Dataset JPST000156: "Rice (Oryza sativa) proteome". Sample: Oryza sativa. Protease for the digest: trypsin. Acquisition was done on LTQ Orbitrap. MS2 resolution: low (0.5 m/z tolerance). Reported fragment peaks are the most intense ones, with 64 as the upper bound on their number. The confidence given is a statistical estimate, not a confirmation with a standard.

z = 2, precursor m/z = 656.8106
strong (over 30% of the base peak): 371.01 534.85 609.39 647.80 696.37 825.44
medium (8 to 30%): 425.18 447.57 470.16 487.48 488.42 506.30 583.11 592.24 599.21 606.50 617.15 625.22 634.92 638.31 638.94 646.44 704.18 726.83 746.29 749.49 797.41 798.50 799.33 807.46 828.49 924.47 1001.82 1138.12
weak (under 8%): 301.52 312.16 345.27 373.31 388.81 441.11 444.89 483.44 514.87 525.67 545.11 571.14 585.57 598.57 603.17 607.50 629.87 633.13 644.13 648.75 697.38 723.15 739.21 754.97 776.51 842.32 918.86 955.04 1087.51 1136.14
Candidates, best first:
  (+42.01)-SDGSVESPSLHR, 0.99
PTMs: acetylation on the N-terminus; Bond coverage: 8 of 11; Stretches of unproven order: S1-D2, P8-S9, H11-R12
Interpreted peaks: 312.16 -> y2, 371.01 -> b4-H2O, 425.18 -> y3, 470.16 -> b5-H2O, 506.30 -> y9++, 534.85 -> y10++, 592.24 -> y11++ or y5-NH3, 599.21 -> b6-H2O, 609.39 -> y5, 617.15 -> b6, 647.80 -> p-H2O++, 696.37 -> y6, 697.38 -> y6 isotope, 704.18 -> b7, 807.46 -> y7-H2O, 825.44 -> y7, 924.47 -> y8